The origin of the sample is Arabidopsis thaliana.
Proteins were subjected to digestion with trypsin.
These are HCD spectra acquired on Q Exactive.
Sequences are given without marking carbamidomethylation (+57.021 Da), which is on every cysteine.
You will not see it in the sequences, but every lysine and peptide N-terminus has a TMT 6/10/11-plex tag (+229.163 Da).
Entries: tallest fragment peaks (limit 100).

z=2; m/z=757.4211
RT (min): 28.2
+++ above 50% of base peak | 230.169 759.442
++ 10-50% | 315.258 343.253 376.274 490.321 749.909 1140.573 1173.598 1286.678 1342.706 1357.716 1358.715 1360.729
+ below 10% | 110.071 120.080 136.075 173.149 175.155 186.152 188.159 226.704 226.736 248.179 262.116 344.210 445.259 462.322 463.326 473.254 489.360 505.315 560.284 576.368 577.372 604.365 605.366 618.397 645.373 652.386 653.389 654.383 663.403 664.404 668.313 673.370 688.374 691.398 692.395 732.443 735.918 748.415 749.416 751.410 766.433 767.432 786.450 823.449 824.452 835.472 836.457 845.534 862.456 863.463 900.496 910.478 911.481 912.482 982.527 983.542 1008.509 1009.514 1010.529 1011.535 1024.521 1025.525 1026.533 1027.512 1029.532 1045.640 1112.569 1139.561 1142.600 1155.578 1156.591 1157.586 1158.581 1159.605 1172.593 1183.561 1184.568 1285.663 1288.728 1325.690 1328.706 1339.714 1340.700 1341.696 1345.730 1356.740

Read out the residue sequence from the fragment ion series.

The precursor at m/z 757.4211, charge 2+, has a neutral mass of 1512.828 Da.

y ions in order from the C-terminus, measured from water plus a proton (19.018):
y1 376.274: +357.256 = K(+229.16)
y2 505.315: +129.041 = E
y3 652.386: +147.071 = F
y4 766.433: +114.047 = N
y5 823.449: +57.016 = G
y6 910.478: +87.029 = S
y7 1024.521: +114.043 = N
Delta (MH+ - last y): 489.31 = tentatively F + L/I, after taking off the terminal +229.16, order unknown

Series: b; read from: N-terminus; start: a proton (1.007):
b1 343.253: +342.246 = L/I with the terminal +229.16
b2 490.321: +147.068 = F
b3 604.365: +114.044 = N
b4 691.398: +87.033 = S
b5 748.415: +57.017 = G
b6 862.456: +114.041 = N
What remains between the final b ion and the whole peptide (MH+, less water)? 633.37 = unidentified residues

Sequence matched: LFNSGNFEK (theoretical mass 1512.834 Da). These steps cannot tell L from I.

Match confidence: 99%
Fragment ions:
mz,ion
120.080,immonium F
230.169,whole tag
315.258,a1
343.253,b1
376.274,y1
462.322,a2
490.321,b2
505.315,y2
576.368,a3
604.365,b3
652.386,y3
663.403,a4
691.398,b4
748.415,b5
766.433,y4
823.449,y5
862.456,b6
910.478,y6
1024.521,y7